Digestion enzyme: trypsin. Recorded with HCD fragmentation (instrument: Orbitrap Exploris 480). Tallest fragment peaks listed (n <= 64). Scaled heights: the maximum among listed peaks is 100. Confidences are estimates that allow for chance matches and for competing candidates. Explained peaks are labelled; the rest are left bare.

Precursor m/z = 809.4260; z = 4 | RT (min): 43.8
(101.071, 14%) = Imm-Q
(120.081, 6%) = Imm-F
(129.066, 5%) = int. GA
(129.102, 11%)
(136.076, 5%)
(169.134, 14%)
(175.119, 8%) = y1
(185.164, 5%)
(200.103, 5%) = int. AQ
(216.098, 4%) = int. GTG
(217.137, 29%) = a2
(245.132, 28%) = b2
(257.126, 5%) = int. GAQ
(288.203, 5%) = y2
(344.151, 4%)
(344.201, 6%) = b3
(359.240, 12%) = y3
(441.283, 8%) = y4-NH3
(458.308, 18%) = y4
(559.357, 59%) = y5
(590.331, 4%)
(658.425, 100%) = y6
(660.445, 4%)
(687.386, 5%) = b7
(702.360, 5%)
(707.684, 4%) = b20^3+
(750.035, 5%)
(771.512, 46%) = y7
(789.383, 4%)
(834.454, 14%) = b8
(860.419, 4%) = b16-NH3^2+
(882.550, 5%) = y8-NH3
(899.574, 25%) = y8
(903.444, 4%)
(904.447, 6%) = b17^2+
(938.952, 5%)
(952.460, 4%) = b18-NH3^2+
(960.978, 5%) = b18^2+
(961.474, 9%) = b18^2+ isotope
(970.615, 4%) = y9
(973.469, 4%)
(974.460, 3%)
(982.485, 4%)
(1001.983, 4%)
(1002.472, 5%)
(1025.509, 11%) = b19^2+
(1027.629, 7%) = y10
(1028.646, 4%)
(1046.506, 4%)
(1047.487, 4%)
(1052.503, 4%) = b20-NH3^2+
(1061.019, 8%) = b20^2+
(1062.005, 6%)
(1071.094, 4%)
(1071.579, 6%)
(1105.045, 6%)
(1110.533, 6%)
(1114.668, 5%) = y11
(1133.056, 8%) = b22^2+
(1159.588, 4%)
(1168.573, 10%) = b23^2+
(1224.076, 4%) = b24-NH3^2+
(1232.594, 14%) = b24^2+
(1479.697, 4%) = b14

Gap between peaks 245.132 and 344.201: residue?
The peaks are 99.069 apart, matching valine (V) with residue mass 99.068.

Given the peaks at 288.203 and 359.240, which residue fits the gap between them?
A difference of 71.037 is observed; it matches alanine (A), residue mass 71.037.

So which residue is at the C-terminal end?
Arginine, i.e. R.

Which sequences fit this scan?
LMVGTGKFPSNESMKEALEASGAQIVTVALR
Estimated probability: 99%

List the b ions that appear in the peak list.
b2, b3, b7, b8, b14, b17, b18, b19, b20, b22, b23 and b24.

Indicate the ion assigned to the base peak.
m/z 658.425 corresponds to y6, i.e. the last 6 residues (VTVALR), charge 1+.